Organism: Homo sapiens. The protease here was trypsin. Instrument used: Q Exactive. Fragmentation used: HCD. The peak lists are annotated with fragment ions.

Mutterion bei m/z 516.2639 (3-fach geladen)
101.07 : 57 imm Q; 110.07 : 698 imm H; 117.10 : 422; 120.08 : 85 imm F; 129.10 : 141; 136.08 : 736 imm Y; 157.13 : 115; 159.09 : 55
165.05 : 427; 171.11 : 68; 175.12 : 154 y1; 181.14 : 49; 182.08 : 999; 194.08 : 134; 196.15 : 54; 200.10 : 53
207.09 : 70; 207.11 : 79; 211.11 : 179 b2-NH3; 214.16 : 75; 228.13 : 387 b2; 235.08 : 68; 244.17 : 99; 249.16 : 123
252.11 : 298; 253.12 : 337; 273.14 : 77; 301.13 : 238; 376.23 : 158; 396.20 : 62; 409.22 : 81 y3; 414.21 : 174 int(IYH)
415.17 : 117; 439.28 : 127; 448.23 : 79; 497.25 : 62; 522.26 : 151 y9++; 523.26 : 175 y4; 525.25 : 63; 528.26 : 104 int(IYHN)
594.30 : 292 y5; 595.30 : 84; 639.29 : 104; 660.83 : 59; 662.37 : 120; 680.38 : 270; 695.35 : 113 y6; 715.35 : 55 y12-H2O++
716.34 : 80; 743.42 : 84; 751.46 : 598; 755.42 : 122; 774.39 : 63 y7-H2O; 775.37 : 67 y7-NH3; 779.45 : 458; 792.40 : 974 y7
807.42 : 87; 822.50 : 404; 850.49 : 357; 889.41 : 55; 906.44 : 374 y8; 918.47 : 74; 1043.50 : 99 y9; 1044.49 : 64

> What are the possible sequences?
VQIYHNPTANSFR (prob. 99%)

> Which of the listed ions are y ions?
y1, y3, y4, y5, y6, y7, y8 and y9.

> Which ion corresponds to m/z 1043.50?
You are looking at y9 at m/z 1043.50, which corresponds to the last 9 residues (HNPTANSFR), charge 1+.

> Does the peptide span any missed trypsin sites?
None.

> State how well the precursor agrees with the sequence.
The m/z should be 516.2636 in theory, so the error is +0.7 ppm.